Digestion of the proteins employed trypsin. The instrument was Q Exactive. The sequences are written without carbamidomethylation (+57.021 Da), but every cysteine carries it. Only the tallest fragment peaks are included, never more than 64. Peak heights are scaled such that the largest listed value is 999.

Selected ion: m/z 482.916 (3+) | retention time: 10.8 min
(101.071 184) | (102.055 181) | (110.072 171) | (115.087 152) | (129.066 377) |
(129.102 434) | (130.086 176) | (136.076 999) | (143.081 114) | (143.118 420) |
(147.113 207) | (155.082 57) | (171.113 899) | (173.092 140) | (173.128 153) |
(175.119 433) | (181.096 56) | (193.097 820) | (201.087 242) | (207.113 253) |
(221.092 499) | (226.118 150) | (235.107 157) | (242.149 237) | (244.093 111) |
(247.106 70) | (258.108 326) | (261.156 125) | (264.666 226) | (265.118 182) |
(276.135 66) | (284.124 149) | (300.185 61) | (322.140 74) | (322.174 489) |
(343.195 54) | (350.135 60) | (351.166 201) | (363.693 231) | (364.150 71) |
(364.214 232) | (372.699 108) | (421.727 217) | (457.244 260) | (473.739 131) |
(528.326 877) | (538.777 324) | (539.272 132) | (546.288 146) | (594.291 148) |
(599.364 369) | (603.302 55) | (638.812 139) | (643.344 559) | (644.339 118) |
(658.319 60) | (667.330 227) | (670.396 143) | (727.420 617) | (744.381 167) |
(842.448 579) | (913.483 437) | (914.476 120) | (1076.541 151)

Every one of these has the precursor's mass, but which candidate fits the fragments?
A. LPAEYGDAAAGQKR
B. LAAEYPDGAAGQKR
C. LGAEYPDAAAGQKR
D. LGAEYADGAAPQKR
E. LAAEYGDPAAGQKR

Which one? D, LGAEYADGAAPQKR.

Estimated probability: 99%
Fragment assignments: 136.076 is Imm-Y, 171.113 is b2, 528.326 is y4, 727.420 is y7, 842.448 is y8, 913.483 is y9, 175.119 is y1, 143.118 is a2, 129.066 is int. GA, 599.364 is y5, 258.108 is int. GAE, 538.777 is y10++, 457.244 is y9++, 207.113 is int. YA-CO, 201.087 is int. AE, 242.149 is b3, 364.214 is y7++, 667.330 is y13++, 264.666 is y4++, 421.727 is y8++, 101.071 is Imm-Q, 102.055 is Imm-E, 235.107 is int. YA, 115.087 is int. AA-CO, 1076.541 is y10, 226.118 is int. PQ, 594.291 is y11-H2O++, 670.396 is y6, 173.092 is int. AE-CO, 638.812 is y12++, 143.081 is int. AA, 244.093 is int. ADG, 364.150 is int. AEY, 300.185 is y5++, 350.135 is int. YAD, 658.319 is y13-H2O++, 603.302 is y11++